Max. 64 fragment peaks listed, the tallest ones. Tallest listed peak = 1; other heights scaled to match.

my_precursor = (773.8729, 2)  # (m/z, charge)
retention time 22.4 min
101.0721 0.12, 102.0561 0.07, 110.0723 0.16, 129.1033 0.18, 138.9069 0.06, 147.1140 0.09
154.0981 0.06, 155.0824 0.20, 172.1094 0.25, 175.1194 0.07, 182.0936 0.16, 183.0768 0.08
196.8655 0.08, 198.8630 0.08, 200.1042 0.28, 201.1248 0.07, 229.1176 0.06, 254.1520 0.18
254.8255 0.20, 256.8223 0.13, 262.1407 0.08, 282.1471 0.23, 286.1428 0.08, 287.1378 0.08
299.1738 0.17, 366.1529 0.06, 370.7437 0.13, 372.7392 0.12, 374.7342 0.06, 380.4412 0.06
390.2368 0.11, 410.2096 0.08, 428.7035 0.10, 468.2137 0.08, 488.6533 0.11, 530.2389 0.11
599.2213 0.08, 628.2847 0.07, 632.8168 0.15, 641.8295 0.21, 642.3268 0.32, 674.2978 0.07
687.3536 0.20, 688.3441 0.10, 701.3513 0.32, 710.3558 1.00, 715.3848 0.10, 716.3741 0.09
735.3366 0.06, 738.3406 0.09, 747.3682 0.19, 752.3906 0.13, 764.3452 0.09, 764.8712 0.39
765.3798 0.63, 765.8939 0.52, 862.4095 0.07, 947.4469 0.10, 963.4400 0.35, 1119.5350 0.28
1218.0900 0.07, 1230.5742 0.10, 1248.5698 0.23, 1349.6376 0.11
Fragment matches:
147.11 y1 +K
262.14 y2 +D
390.24 y3 +K
747.37 y6 +NQD
963.44 y8 +TD
1119.54 y10 +GV
1248.57 y11 +E
200.10 b2 +QA
299.17 b3 +V
129.10 y1-H2O
1230.57 y11-H2O
182.09 b2-H2O
183.08 b2-NH3
282.15 b3-NH3
410.21 b4-H2O
468.21 b5-NH3
101.07 a1
172.11 a2
764.87 parent-H2O^2
286.14 int VEG
102.06 E immonium
765.38 parent-H2O^2 13C
Possible sequences:
1. QAVEGVTDNQDKDK 0.99
Theoretical neutral mass: 1545.7271 Da | Share of listed intensity explained: 41% | Backbone bonds with an ion: 8 of 13 | Source protein: Co-chaperone (SGT1, A0A1D8PIG5) | Position in protein: 308-321

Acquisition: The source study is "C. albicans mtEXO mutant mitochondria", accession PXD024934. The biological material was derived from Candida albicans. Sample details: material: isolated mitochondria; extract: FASP trypsin digest. Digestion of the proteins employed trypsin. Note that the data were acquired on LTQ Orbitrap Elite with HCD fragmentation.